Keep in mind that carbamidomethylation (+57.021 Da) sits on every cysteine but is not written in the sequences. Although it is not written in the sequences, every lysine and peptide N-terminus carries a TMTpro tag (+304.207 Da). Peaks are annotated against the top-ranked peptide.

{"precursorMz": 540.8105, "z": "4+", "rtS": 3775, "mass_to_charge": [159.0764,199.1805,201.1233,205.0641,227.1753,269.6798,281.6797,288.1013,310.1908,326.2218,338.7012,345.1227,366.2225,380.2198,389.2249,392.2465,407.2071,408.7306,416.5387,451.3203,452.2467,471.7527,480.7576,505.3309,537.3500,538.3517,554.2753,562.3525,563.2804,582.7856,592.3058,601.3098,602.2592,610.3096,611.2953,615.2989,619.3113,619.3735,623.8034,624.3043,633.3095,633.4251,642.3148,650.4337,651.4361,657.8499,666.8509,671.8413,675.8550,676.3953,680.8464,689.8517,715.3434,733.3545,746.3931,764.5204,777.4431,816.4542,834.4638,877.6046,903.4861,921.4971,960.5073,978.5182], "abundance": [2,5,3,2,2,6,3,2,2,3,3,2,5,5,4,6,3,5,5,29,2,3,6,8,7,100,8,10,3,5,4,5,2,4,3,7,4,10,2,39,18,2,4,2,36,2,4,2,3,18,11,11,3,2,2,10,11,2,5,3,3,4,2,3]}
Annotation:
* 451.3203 = y1
* 538.3517 = y2
* 269.6798 = y2++
* 651.4361 = y3
* 326.2218 = y3++
* 764.5204 = y4
* 877.6046 = y5
* 392.2465 = b1
* 505.3309 = b2
* 562.3525 = b3
* 619.3735 = b4
* 676.3953 = b5
* 777.4431 = b6
* 834.4638 = b7
* 921.4971 = b8
* 978.5182 = b9
* 633.4251 = y3-H2O
* 816.4542 = b7-H2O
* 903.4861 = b8-H2O
* 960.5073 = b9-H2O
* 159.0764 = GT internal
* 199.1805 = LL-CO internal
* 201.1233 = IS internal
* 205.0641 = GM(ox) internal
* 227.1753 = LL internal
Proposed peptides:
1) SLGGGTGSGM(ox)GTLLISK | high
Mods: oxidation on M10; Molecular formula: C80[13C]14H164N20[15N]4O30S; Cleavages seen: 14 of 16; Neutral mass: 2159.213 Da; Cleavage: one end was not made by the enzyme

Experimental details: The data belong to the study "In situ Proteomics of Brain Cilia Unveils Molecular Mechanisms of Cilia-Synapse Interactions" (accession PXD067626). Sample: Mus musculus. Proximity biotinylation with an Arl13b-TurboID knock-in mouse was used to map the proteome of primary cilia in brain and compare it with kidney cilia. Streptavidin-enriched biotinylated proteins from TurboID and control tissues were quantified by multiplexed TMTpro proteomics after high-pH fractionation. Streptavidin bead enrichment of biotinylated proteins, on-bead trypsin digestion, TMTpro labelling, pooling, high-pH reversed-phase fractionation (6 or 12 fractions); nanoLC on Accucore C18 with FAIMS on Orbitrap Exploris 480 or Ascend, HCD MS2. Conditions of this sample: extract: streptavidin-enriched biotinylated proteins; fraction: fraction 11. The proteins were cleaved with trypsin. Fragmented using HCD.